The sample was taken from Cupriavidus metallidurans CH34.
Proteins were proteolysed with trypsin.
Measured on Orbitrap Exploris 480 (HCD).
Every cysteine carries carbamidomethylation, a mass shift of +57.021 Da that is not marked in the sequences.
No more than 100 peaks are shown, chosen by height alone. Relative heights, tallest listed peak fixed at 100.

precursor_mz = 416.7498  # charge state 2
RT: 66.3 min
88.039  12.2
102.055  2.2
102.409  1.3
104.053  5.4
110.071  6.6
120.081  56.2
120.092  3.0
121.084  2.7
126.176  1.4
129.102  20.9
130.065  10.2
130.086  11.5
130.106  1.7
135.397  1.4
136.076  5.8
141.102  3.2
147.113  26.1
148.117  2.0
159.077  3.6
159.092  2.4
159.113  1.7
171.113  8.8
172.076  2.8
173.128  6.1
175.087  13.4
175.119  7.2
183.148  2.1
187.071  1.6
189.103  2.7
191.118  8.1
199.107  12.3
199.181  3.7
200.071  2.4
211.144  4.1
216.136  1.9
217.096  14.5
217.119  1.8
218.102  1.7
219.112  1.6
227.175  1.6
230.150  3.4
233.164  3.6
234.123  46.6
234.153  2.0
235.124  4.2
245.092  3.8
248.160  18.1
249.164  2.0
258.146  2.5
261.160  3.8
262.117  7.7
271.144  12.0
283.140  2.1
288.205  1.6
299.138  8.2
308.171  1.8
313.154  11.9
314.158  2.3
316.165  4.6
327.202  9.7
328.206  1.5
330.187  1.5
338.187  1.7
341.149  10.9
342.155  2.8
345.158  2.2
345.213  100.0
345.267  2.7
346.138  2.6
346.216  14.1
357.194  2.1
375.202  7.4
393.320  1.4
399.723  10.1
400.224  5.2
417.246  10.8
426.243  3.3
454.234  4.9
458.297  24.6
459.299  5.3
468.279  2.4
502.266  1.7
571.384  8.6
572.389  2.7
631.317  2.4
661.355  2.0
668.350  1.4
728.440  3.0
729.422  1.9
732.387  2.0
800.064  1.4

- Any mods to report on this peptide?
  None to report.

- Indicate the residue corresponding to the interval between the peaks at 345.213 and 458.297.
  The gap is 113.084, which matches leucine or isoleucine (L/I), residue mass 113.084.

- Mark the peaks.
  147.113 y1, 248.160 y2, 345.213 y3, 458.297 y4, 571.384 y5, 262.117 b2, 375.202 b3, 129.102 y1-H2O, 130.086 y1-NH3, 230.150 y2-H2O, 327.202 y3-H2O, 245.092 b2-NH3, 357.194 b3-H2O, 234.123 a2, 171.113 internal PT-CO, 183.148 internal IP-CO, 199.107 internal PT, 199.181 internal LI-CO, 211.144 internal IP, 227.175 internal LI, 233.164 internal FL-CO, 261.160 internal FL, 120.081 imm(F), 121.084 imm(F) isotope, 130.106 y1-H2O isotope, 148.117 y1 isotope, 235.124 a2 isotope, 249.164 y2 isotope, 328.206 y3-H2O isotope, 346.216 y3 isotope, 459.299 y4 isotope, 572.389 y5 isotope

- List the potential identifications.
  * NFLIPTK | secure, 99%

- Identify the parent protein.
  Large ribosomal subunit protein bL9 (rplI, Q1LLX1), residues 28 to 34.